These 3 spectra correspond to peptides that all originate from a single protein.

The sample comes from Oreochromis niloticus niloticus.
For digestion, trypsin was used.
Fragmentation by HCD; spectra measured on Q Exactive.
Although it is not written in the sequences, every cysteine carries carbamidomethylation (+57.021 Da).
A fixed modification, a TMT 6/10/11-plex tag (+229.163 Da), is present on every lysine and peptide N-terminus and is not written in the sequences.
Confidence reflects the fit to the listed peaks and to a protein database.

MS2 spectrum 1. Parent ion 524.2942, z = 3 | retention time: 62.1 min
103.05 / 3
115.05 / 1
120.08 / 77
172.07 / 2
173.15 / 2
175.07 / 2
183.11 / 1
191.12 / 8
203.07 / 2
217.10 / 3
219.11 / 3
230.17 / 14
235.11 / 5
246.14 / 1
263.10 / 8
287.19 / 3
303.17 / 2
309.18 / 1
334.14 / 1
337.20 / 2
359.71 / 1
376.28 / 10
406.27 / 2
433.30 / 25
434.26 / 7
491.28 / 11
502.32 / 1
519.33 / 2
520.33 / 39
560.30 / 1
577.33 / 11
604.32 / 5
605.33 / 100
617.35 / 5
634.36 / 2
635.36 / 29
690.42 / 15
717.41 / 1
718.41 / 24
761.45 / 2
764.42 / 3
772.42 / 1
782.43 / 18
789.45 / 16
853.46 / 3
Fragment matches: 376.28 -> y1 +K | 433.30 -> y2 +G | 520.33 -> y3 +S | 635.36 -> y4 +D | 782.43 -> y5 +F | 853.46 -> y6 +A | 287.19 -> b1 +G | 434.26 -> b2 +F | 491.28 -> b3 +G | 605.33 -> b4 +N | 718.41 -> b5 +I | 789.45 -> b6 +A | 502.32 -> y3-H2O | 617.35 -> y4-H2O | 309.18 -> y4-H2O++ | 764.42 -> y5-H2O | 560.30 -> y9-H2O++ | 772.42 -> b6-NH3 | 406.27 -> a2 | 577.33 -> a4 | 690.42 -> a5 | 761.45 -> a6 | 172.07 -> int GN | 175.07 -> int DS-CO | 191.12 -> int AF-CO | 203.07 -> int DS | 219.11 -> int AF | 235.11 -> int FD-CO | 263.10 -> int FD | 334.14 -> int AFD | 120.08 -> immonium F | 230.17 -> cleaved tag
Leading candidate: GFGNIAFDSGK (high)

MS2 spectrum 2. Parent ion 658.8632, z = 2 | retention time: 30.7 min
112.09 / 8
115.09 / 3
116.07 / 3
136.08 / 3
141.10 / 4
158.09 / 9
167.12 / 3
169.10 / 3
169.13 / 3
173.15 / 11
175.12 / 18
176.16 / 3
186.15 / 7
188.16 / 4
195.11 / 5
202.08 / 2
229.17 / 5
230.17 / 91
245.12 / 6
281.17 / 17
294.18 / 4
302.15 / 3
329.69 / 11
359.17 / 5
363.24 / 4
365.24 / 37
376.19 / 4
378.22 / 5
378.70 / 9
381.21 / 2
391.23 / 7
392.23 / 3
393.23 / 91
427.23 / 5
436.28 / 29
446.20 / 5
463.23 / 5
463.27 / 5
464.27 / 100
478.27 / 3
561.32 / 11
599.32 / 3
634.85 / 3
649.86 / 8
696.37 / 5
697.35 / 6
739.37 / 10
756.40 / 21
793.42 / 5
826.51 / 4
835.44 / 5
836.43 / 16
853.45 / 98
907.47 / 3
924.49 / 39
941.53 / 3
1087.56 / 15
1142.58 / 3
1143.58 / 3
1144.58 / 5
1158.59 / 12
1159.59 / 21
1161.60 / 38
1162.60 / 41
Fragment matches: 175.12 -> y1 +R | 376.19 -> y4 +GGS | 463.23 -> y5 +S | 756.40 -> y8 +PPV | 378.70 -> y8++ | 853.45 -> y9 +P | 427.23 -> y9++ | 924.49 -> y10 +A | 393.23 -> b1 +Y | 464.27 -> b2 +A | 561.32 -> b3 +P | 941.53 -> b7 | 158.09 -> y1-NH3 | 245.12 -> y2-NH3 | 302.15 -> y3-NH3 | 359.17 -> y4-NH3 | 446.20 -> y5-NH3 | 739.37 -> y8-NH3 | 835.44 -> y9-H2O | 836.43 -> y9-NH3 | 907.47 -> y10-NH3 | 365.24 -> a1 | 436.28 -> a2 | 649.86 -> parent-H2O++ | 141.10 -> int AP-CO | 167.12 -> int PP-CO | 169.10 -> int AP | 195.11 -> int PP | 202.08 -> int SGG | 294.18 -> int PPV | 381.21 -> int PPVS | 391.23 -> int PPPV | 478.27 -> int PPPVS | 112.09 -> immonium R-NH3 | 136.08 -> immonium Y | 230.17 -> cleaved tag
Leading candidate: YAPPPVSGGSR (high)

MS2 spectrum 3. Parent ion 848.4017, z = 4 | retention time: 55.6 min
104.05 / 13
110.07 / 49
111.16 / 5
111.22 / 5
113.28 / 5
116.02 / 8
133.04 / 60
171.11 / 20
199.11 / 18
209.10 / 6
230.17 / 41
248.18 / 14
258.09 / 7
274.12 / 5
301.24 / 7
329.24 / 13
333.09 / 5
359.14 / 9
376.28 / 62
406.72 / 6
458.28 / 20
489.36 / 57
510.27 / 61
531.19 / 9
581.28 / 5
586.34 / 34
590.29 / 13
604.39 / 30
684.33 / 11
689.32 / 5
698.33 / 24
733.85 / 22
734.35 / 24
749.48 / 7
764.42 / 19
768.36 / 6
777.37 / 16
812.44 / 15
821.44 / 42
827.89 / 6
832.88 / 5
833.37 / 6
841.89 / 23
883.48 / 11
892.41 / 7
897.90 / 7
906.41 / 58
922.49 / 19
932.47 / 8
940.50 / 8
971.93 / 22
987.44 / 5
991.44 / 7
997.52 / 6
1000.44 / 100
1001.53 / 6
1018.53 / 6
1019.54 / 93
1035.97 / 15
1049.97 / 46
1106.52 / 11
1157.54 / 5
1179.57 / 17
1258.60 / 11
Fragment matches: 376.28 -> y1 +K | 489.36 -> y2 +L | 604.39 -> y3 +D | 764.42 -> y4 +C | 821.44 -> y5 +G | 922.49 -> y6 +T | 1019.54 -> y7 +P | 510.27 -> y7++ | 1179.57 -> y8 +C | 590.29 -> y8++ | 329.24 -> b1 +V | 458.28 -> b2 +E | 586.34 -> b3 +Q | 812.44 -> b5 +PE | 883.48 -> b6 +A | 940.50 -> b7 +G | 997.52 -> b8 +G | 1157.54 -> b9 +C | 1258.60 -> b10 +T | 698.33 -> b11++ +H | 733.85 -> b12++ +A | 777.37 -> b13++ +S | 841.89 -> b14++ +E | 906.41 -> b15++ +E | 971.93 -> b16++ +M | 1000.44 -> b17++ +G | 1049.97 -> b18++ +V | 1106.52 -> b19++ +L | 1001.53 -> y7-H2O | 581.28 -> y8-H2O++ | 689.32 -> b11-H2O++ | 768.36 -> b13-H2O++ | 832.88 -> b14-H2O++ | 833.37 -> b14-NH3++ | 897.90 -> b15-NH3++ | 991.44 -> b17-H2O++ | 301.24 -> a1 | 171.11 -> int PT-CO | 199.11 -> int PT | 209.10 -> int HA | 258.09 -> int CP | 274.12 -> int LC | 333.09 -> int GCD | 359.14 -> int CPT | 531.19 -> int PTGCD | 104.05 -> immonium M | 110.07 -> immonium H | 133.04 -> immonium C(cam) | 230.17 -> cleaved tag | 734.35 -> b12++ iso1
Leading candidate: VEQPEAGGCTHASEEMGVLCPTGCDLK (high)

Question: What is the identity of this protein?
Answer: Fibrinogen beta chain (fgb, I3K9D6).

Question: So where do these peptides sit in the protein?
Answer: YAPPPVSGGSR (80-90), VEQPEAGGCTHASEEMGVLCPTGCDLK (109-135), GFGNIAFDSGK (324-334).

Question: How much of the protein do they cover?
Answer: Residues covered: 49; residues in the protein: 512; coverage: 10%.